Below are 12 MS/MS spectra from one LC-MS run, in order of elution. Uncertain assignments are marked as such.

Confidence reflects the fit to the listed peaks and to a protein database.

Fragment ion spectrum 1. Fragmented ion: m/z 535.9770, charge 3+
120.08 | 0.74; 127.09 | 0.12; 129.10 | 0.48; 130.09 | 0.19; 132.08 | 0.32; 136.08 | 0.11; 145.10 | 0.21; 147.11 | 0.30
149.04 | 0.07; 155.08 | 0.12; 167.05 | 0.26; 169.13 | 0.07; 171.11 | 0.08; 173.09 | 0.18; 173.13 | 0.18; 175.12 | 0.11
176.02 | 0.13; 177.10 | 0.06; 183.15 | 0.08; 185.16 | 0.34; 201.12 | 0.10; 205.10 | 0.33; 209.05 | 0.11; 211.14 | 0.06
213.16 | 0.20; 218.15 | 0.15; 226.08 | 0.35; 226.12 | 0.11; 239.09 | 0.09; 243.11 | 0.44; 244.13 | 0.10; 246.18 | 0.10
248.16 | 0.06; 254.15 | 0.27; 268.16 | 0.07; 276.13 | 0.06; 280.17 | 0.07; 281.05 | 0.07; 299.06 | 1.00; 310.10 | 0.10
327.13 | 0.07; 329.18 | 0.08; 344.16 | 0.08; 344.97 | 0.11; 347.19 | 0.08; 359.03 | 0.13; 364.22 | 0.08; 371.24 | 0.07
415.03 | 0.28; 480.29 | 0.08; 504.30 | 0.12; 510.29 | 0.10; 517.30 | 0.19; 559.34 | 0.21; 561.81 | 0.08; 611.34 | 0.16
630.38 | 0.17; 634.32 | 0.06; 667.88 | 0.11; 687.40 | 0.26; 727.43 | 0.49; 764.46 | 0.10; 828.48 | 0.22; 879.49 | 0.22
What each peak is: 147.11 -> y1 +K; 246.18 -> y2 +V; 764.46 -> y7; 879.49 -> y8 +N[+0.9840]; 504.30 -> y9²⁺ +K; 561.81 -> y10²⁺ +D; 611.34 -> y11²⁺ +V; 667.88 -> y12²⁺ +I; 173.09 -> b2 +AT; 727.43 -> b7; 364.22 -> b7²⁺; 129.10 -> y1-H2O; 130.09 -> y1-NH3; 155.08 -> b2-H2O; 254.15 -> b3-H2O; 145.10 -> a2; 136.08 -> Imm-Y
Putative peptide: ATVIVDKN[+0.9840]GKVAYVK
Conf.: 99%
Chemical formula: C73H124N18O22
Mass error: -2.9 ppm
Protein's organism: Nitrospira moscoviensis
Observed mass: 1604.909 Da

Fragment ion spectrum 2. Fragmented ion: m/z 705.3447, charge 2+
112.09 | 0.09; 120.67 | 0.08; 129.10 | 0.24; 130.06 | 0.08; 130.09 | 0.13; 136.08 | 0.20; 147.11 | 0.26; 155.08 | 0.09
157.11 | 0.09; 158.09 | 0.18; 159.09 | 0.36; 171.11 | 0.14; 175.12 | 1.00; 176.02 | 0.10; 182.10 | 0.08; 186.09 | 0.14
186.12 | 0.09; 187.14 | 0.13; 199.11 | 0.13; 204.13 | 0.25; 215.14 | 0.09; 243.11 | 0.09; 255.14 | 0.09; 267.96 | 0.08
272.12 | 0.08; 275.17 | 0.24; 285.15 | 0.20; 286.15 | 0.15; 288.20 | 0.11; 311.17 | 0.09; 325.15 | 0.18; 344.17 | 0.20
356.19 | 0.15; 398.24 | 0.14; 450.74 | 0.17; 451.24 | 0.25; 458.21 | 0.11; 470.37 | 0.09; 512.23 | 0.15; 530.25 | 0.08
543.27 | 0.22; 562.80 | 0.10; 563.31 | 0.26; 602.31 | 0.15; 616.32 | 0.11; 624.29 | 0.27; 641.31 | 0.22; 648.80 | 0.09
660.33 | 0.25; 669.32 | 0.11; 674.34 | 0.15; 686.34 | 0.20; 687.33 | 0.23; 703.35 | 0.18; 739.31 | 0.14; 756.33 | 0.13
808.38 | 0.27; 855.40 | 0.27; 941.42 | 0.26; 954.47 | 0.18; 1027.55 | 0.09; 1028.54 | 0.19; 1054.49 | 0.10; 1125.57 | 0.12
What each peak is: 147.11 -> y1 +K; 204.13 -> y2 +G; 275.17 -> y3 +A; 602.31 -> y6 +PTE; 739.31 -> y7 +D[+21.9819]; 941.42 -> y9 +TT; 1054.49 -> y10 +L; 648.80 -> y13²⁺ +GNA; 171.11 -> b2 +LG; 285.15 -> b3 +N; 356.19 -> b4 +A; 808.38 -> b8; 129.10 -> y1-H2O; 130.09 -> y1-NH3; 186.12 -> y2-H2O; 243.11 -> internal-GNA
Putative peptide: LGNALTTDPTEAGK + a sodium ion in place of a proton (+21.982 Da) (site open)
Conf.: 90%
Protein's organism: Nitrospira moscoviensis
Observed mass: 1408.675 Da

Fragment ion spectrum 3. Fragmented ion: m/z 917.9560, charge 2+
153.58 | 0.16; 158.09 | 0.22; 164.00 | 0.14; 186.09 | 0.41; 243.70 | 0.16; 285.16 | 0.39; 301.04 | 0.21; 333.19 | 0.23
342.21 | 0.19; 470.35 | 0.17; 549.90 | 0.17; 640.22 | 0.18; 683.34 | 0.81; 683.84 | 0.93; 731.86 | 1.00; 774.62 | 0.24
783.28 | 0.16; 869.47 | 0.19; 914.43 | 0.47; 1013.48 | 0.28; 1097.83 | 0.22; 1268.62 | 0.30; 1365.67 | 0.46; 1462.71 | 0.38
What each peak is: 333.19 -> y3 +ASR; 914.43 -> y9; 1013.48 -> y10 +V; 1268.62 -> y13 +PSA; 1365.67 -> y14 +P; 683.34 -> y14²⁺; 1462.71 -> y15 +P; 731.86 -> y15²⁺; 186.09 -> b2 +NA; 285.16 -> b3 +V; 158.09 -> a2; 683.84 -> y14²⁺ M+1
Putative peptide: NAVSPPPSAVGPQSPDASR isolated at M+1
Conf.: 90%
Chemical formula: C77H124N24O28
Protein's organism: Nitrospira moscoviensis
Observed mass: 1833.897 Da (M+1 peak)

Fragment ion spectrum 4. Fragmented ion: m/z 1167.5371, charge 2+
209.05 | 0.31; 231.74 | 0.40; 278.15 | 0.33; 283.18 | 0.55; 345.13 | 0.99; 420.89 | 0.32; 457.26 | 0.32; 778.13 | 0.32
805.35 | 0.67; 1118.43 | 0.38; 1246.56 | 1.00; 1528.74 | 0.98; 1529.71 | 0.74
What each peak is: 278.15 -> y2 +MK; 1246.56 -> y12; 1528.74 -> y15 +PGK; 805.35 -> b6; 283.18 -> internal-PGK
Putative peptide: TKEWMEPGKPPAESEGTAEMK isolated at M+1
Conf.: 60%
Other contenders: something else 40%
Observed mass: 2333.060 Da (M+1 peak)

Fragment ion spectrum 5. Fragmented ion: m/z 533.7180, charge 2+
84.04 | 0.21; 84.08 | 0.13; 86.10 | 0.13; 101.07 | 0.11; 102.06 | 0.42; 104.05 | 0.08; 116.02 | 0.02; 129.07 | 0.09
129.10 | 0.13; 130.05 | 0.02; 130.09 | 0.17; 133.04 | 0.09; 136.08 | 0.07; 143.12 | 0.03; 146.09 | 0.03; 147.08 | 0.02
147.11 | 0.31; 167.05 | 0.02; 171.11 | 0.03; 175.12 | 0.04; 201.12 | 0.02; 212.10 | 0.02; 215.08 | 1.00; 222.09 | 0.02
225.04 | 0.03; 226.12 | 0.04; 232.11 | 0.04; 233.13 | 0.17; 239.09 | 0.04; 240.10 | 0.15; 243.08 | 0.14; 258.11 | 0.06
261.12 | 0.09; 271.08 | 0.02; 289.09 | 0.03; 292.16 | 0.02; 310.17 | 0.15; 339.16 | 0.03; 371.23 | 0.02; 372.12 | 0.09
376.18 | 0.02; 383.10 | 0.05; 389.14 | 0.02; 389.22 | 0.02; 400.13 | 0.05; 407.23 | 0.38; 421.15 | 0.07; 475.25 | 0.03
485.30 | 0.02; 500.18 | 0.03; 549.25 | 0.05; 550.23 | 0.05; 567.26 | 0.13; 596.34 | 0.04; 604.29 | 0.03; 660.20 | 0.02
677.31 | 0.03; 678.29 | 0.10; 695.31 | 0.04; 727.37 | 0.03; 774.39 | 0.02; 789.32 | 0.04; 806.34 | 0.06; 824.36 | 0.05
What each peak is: 147.11 -> y1 +K; 310.17 -> y2 +Y; 407.23 -> y3 +P; 567.26 -> y4 +C[+57.0215]; 695.31 -> y5 +Q; 824.36 -> y6 +E; 243.08 -> b2 +C[+39.9949]V; 372.12 -> b3 +E; 500.18 -> b4 +Q; 660.20 -> b5 +C[+57.0215]; 129.10 -> y1-H2O; 130.09 -> y1-NH3; 292.16 -> y2-H2O; 389.22 -> y3-H2O; 549.25 -> y4-H2O; 550.23 -> y4-NH3; 678.29 -> y5-NH3; 116.02 -> a1; 215.08 -> a2; 233.13 -> internal-PY-CO; 240.10 -> internal-EQ-H2O; 258.11 -> internal-EQ; 261.12 -> internal-PY; 289.09 -> internal-QC[+57.0215]; 421.15 -> internal-C[+57.0215]PY; 84.04 -> Imm-E-H2O; 84.08 -> Imm-K-NH3; 101.07 -> Imm-Q; 102.06 -> Imm-E; 133.04 -> Imm-C(cam); 136.08 -> Imm-Y
Putative peptide: C[+39.9949]VEQC[+57.0215]PYK
Conf.: 75%
Other contenders: something else 25%
Observed mass: 1065.421 Da

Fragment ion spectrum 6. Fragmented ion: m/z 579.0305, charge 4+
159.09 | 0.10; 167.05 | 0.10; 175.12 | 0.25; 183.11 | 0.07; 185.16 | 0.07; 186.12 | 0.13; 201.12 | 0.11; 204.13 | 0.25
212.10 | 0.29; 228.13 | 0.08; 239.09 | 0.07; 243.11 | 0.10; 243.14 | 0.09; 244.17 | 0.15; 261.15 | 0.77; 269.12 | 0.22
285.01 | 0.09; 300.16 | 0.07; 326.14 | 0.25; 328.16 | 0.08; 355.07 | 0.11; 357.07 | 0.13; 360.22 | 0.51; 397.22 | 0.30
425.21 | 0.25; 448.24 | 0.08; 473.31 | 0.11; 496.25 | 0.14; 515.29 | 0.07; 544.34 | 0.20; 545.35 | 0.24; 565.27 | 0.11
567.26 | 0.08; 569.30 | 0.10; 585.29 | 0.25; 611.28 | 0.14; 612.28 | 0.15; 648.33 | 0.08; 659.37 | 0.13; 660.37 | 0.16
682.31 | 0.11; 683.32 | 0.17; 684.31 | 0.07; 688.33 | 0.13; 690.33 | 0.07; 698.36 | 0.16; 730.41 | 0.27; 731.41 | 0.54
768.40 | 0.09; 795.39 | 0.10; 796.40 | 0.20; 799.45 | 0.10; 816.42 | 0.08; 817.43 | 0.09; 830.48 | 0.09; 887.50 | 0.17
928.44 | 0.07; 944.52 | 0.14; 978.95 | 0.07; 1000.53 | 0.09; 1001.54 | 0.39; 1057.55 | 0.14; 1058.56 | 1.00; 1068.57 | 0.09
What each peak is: 175.12 -> y1 +R; 448.24 -> y3 +C[+57.0215]L; 585.29 -> y4 +H; 698.36 -> y5 +L; 928.44 -> y15²⁺; 978.95 -> y16²⁺ +T; 228.13 -> b2 +IN
Putative peptide: INQTDENTREEGNILHC[+57.0215]LR isolated at M+1
Conf.: 90%
Chemical formula: C93H154N32O35S
Protein's organism: Nitrospira moscoviensis
Observed mass: 2312.093 Da (M+1 peak)

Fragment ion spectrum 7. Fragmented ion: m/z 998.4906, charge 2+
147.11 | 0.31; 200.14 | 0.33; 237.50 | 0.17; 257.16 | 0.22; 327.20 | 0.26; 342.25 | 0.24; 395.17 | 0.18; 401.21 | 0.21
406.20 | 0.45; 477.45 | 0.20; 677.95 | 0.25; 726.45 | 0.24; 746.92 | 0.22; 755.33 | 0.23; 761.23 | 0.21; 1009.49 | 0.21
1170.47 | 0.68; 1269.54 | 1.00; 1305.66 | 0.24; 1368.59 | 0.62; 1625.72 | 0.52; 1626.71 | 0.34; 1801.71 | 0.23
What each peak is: 406.20 -> y4; 755.33 -> y7 +YGE; 1170.47 -> y11; 1269.54 -> y12 +V; 1368.59 -> y13 +V; 1625.72 -> y16 +GSI; 200.14 -> b2 +AK; 257.16 -> b3 +G; 726.45 -> b8
Putative peptide: AKGIGSIVVGDENYGEGSSR isolated at M+1
Conf.: 90%
Chemical formula: C83H135N25O32
Protein's organism: Nitrospira moscoviensis
Observed mass: 1994.967 Da (M+1 peak)

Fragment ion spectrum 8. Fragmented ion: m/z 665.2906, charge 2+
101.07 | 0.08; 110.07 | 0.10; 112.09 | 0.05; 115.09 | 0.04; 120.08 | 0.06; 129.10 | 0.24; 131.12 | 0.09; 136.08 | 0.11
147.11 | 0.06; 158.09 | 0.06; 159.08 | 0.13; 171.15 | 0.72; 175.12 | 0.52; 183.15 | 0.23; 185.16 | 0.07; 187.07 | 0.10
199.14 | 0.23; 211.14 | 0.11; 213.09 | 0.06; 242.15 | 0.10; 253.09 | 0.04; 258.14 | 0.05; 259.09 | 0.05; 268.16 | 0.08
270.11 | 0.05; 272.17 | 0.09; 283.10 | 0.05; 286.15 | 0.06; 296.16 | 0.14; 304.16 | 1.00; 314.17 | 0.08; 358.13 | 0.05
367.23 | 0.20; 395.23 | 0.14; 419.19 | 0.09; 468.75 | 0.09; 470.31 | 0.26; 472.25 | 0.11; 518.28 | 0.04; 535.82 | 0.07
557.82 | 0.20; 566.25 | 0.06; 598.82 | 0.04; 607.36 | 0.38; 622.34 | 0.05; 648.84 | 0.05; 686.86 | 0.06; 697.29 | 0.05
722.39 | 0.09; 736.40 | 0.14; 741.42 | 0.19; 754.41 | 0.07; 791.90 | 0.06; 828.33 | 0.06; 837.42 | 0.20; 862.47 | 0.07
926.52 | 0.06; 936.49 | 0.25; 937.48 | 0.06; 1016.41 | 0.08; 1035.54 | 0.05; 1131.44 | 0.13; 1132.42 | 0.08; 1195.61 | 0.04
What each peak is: 175.12 -> y1 +R; 304.16 -> y2 +E; 419.19 -> y3 +N[+0.9840]; 566.25 -> y4 +F; 697.29 -> y5 +M; 828.33 -> y6 +M; 1016.41 -> y8 +ST; 1131.44 -> y9 +D; 199.14 -> b2 +VV; 314.17 -> b3 +D; 158.09 -> y1-NH3; 286.15 -> y2-H2O; 296.16 -> b3-H2O; 171.15 -> a2; 112.09 -> Imm-R-NH3; 120.08 -> Imm-F
Putative peptide: VVDSTMMFN[+0.9840]ER
Conf.: 99%
Chemical formula: C55H88N14O20S2
Mass error: -5.6 ppm
Protein's organism: Nitrospira moscoviensis
Observed mass: 1328.567 Da

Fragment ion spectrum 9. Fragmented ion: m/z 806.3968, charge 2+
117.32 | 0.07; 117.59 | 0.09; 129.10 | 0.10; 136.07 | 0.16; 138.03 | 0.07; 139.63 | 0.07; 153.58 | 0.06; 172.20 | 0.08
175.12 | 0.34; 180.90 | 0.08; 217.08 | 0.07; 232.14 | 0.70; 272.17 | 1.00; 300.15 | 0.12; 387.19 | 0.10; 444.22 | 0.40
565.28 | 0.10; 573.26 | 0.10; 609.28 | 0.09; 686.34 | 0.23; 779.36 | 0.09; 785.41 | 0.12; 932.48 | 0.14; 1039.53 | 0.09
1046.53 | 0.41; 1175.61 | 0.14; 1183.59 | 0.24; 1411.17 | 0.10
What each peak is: 175.12 -> y1 +R; 232.14 -> y2 +G; 444.22 -> y4 +PD; 573.26 -> y5 +E; 686.34 -> y6 +L; 785.41 -> y7 +V; 932.48 -> y8 +F; 1046.53 -> y9 +N; 1183.59 -> y10 +H; 300.15 -> b3 +DAL; 565.28 -> b5 +QH
Putative peptide: DALQHNFVLEPDGR isolated at M+1
Conf.: 99%
Chemical formula: C70H107N21O23
Protein's organism: Nitrospira moscoviensis
Observed mass: 1610.779 Da (M+1 peak)

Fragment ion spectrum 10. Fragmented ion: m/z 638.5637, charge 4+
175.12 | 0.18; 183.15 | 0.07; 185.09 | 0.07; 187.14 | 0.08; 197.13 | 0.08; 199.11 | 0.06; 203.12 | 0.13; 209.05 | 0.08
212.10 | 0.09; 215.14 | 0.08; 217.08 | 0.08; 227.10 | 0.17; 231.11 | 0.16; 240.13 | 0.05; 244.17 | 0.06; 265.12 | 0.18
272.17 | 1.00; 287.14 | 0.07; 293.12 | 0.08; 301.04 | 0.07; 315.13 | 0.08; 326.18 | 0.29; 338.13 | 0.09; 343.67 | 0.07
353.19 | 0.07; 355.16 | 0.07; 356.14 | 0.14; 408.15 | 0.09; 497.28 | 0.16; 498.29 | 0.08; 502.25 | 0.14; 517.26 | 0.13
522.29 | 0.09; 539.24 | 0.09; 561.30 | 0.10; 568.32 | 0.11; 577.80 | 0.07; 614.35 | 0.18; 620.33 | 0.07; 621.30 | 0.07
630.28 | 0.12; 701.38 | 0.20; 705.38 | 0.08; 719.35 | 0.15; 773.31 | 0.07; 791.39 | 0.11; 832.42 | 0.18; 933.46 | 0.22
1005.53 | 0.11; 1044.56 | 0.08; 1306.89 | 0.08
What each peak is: 175.12 -> y1 +R; 497.28 -> y5; 568.32 -> y6 +A; 705.38 -> y7 +H; 353.19 -> y7²⁺; 522.29 -> y11²⁺; 293.12 -> b2 +YE; 408.15 -> b3 +D; 577.80 -> y12-H2O²⁺; 265.12 -> a2
Putative peptide: YEDFRPIDDGAVEPVAAHAPAPGR isolated at M+1
Conf.: 90%
Chemical formula: C113H168N32O36
Protein's organism: Nitrospira moscoviensis
Observed mass: 2550.226 Da (M+1 peak)

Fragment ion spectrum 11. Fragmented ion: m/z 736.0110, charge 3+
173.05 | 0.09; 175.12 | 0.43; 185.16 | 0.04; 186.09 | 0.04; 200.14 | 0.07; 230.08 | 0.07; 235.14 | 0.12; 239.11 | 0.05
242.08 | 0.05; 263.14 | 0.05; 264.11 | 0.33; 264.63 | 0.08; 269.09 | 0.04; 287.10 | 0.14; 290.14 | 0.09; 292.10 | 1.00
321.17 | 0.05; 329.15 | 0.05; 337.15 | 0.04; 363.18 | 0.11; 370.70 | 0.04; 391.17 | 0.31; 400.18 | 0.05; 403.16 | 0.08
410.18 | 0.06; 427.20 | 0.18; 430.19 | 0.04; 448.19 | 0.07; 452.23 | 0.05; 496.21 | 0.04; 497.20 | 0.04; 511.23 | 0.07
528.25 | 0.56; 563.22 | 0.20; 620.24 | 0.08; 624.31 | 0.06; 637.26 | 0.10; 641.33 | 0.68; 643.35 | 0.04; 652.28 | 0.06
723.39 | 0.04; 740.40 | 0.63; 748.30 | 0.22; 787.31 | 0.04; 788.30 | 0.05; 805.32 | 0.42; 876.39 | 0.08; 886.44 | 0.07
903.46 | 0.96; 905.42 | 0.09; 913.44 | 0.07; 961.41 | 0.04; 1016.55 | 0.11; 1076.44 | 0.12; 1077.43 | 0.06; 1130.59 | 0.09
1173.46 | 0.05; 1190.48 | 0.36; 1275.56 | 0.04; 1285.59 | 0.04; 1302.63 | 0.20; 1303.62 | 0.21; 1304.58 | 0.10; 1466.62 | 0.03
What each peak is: 175.12 -> y1 +R; 290.14 -> y2 +D; 427.20 -> y3 +H; 528.25 -> y4 +T; 264.63 -> y4²⁺; 641.33 -> y5 +I; 321.17 -> y5²⁺; 740.40 -> y6 +V; 370.70 -> y6²⁺; 903.46 -> y7 +Y; 452.23 -> y7²⁺; 1016.55 -> y8 +I; 1130.59 -> y9 +N; 1302.63 -> y11 +GD; 292.10 -> b3 +GN[-17.0265]H; 391.17 -> b4 +V; 448.19 -> b5 +G; 563.22 -> b6 +D; 620.24 -> b7 +G; 748.30 -> b8 +Q; 805.32 -> b9 +G; 403.16 -> b9²⁺; 961.41 -> b11 +VG; 1076.44 -> b12 +D; 1190.48 -> b13 +N; 652.28 -> b14²⁺ +I; 1466.62 -> b15 +Y; 410.18 -> y3-NH3; 511.23 -> y4-NH3; 624.31 -> y5-NH3; 886.44 -> y7-NH3; 787.31 -> b9-H2O; 788.30 -> b9-NH3; 1173.46 -> b13-NH3; 264.11 -> a3; 363.18 -> a4; 173.05 -> internal-GD; 186.09 -> internal-GQ; 230.08 -> internal-DN; 235.14 -> internal-YV-CO; 239.11 -> internal-TH; 263.14 -> internal-YV; 287.10 -> internal-GDN; 329.15 -> internal-VGDG; 400.18 -> internal-GDNI
Putative peptide: GN[-17.0265]HVGDGQGVGDNIYVITHDR
Conf.: 70%
Other contenders: something else 30%
Observed mass: 2205.011 Da

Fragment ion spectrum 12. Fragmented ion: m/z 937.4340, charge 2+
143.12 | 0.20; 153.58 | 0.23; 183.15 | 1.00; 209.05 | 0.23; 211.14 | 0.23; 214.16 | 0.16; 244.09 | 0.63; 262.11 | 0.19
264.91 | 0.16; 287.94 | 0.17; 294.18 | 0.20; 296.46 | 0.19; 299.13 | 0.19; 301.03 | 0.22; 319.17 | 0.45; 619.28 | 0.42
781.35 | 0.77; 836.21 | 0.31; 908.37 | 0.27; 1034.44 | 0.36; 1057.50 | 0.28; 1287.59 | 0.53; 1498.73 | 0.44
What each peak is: 781.35 -> y7; 1057.50 -> y9 +YL; 1287.59 -> y11 +TE; 244.09 -> b3 +ADG
Putative peptide: ADGMPITEYLPEGHEGR isolated at M+2
Conf.: 85%
Other contenders: something else 15%
Chemical formula: C80H122N22O28S
Protein's organism: Nitrospira moscoviensis
Observed mass: 1872.853 Da (M+2 peak)

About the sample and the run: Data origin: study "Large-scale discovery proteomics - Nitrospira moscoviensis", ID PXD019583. The sample was taken from Nitrospira moscoviensis. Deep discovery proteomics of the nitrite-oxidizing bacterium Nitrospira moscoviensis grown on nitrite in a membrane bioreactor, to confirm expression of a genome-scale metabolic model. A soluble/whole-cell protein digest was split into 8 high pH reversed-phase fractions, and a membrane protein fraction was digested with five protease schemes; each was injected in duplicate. Proteins were subjected to digestion with trypsin. The instrument in this experiment was Q Exactive.